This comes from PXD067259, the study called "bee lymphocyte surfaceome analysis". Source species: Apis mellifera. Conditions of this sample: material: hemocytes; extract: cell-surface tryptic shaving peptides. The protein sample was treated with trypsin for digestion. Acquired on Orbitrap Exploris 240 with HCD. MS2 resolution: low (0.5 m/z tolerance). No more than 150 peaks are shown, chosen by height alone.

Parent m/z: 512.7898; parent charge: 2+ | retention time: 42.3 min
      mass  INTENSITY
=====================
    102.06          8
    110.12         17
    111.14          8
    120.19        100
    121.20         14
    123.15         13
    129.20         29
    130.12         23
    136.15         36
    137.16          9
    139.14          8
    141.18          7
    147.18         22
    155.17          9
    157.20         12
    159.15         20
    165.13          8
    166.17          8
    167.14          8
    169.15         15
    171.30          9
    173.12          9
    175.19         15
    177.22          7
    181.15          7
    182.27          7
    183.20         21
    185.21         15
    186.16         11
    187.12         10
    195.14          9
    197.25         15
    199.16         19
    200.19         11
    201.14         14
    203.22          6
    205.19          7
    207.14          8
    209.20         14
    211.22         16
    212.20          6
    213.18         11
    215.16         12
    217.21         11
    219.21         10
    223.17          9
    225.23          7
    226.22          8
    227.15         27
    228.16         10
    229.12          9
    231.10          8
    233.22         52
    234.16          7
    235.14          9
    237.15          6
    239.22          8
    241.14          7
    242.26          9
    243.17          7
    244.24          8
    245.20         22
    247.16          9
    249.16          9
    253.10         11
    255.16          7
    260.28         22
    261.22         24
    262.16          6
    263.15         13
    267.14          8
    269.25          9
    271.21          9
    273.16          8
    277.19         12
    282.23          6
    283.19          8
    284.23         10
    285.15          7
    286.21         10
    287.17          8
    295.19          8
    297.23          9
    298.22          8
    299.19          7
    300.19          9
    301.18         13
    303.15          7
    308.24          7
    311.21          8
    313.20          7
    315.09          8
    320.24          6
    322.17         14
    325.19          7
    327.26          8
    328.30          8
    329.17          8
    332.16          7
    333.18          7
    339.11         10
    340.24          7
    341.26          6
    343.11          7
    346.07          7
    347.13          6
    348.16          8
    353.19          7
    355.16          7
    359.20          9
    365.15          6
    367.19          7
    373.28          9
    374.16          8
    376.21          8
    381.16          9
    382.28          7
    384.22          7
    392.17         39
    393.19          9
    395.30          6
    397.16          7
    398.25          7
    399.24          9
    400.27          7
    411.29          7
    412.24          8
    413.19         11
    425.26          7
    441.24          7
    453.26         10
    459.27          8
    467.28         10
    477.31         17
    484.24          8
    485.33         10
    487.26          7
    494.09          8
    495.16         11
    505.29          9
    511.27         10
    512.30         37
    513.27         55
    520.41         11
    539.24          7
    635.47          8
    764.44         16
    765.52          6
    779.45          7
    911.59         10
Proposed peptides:
1. LFEDFIIK, probability 99%
PTMs: none; Elemental formula: C51H77N9O13; Theoretical neutral mass: 1023.5641 Da; Mass error: +0.9 ppm; Explained intensity: 19%; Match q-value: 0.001; Observed mass: 1023.565 Da; Termini: one end was not made by the enzyme; Residues the ladder does not order: none
Assignments: Imm-F = 120.19; y1-H2O = 129.20; y1 = 147.18; a2 = 233.22; y2-H2O = 242.26; y2 = 260.28; b2 = 261.22; y3 = 373.28; b4-H2O = 487.26; b4 = 505.29; y4 = 520.41; y5 = 635.47; y6 = 764.44; y7 = 911.59